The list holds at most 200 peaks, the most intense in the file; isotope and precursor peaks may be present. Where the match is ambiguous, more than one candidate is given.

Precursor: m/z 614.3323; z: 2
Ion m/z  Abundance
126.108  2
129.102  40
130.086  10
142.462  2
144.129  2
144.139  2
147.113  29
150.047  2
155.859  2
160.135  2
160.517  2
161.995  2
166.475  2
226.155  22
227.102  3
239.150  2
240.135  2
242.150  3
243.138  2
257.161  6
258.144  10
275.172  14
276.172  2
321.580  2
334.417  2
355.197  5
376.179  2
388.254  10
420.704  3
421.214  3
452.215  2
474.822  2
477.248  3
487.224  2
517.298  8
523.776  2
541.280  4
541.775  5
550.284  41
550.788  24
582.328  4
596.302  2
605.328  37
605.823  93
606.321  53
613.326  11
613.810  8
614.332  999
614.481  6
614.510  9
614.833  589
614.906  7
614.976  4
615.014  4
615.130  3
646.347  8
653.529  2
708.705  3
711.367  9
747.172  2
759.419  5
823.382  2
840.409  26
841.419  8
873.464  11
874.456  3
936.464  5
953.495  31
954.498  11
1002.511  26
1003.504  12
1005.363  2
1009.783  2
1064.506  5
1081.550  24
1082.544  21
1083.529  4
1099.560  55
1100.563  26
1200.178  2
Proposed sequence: KPENIEELQK
Chance of being right: 0.99
Elemental formula: C53H90N14O19; Calculated mass: 1226.6507 Da; Precursor error: -0.5 ppm; Share of listed intensity explained: 95%; Taxon: Schizosaccharomyces pombe; Specificity: one end was not made by the enzyme; Residues the ladder does not order: none
Fragment matches: 614.332 parent^2+, 614.833 parent^2+ iso1, 605.823 parent-NH3^2+, 1099.560 y9, 606.321 parent-NH3^2+ iso1, 550.284 y9^2+, 129.102 y1-H2O, 605.328 parent-H2O^2+, 953.495 b8, 147.113 y1, 840.409 b7, 1002.511 y8, 1100.563 y9 iso1, 550.788 y9^2+ iso1, 1081.550 b9, 226.155 b2, 1082.544 b9 iso1, 275.172 y2, 954.498 b8 iso1, 873.464 y7, 388.254 y3, 130.086 y1-NH3, 258.144 y2-NH3, 711.367 b6, 646.347 y5, 841.419 b7 iso1, 517.298 y4, 257.161 y2-H2O, 759.419 y6, 355.197 b3, 541.775 y9-NH3^2+, 936.464 b8-NH3, 582.328 b5, 541.280 b9^2+, 477.248 b8^2+, 242.150 LQ internal, 420.704 b7^2+, 227.102 PE internal, 452.215 b4-NH3, 823.382 b7-NH3, 276.172 y2 iso1

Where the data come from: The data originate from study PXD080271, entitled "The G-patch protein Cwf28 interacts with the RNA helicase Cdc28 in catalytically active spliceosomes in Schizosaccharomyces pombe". Origin (species): Schizosaccharomyces pombe. Conditions of this sample: strain: h- cwf28-TAP::KanMX4; genotype: Cwf28 C-terminally TAP-tagged; material: tandem affinity purification eluate from cells; treatment: bait: Cwf28-TAP; medium: YE + 5S, 32 °C; extract: tandem affinity purification, tryptic digest. Cleavage enzyme: trypsin. Recorded with HCD fragmentation (instrument: LTQ Orbitrap Elite).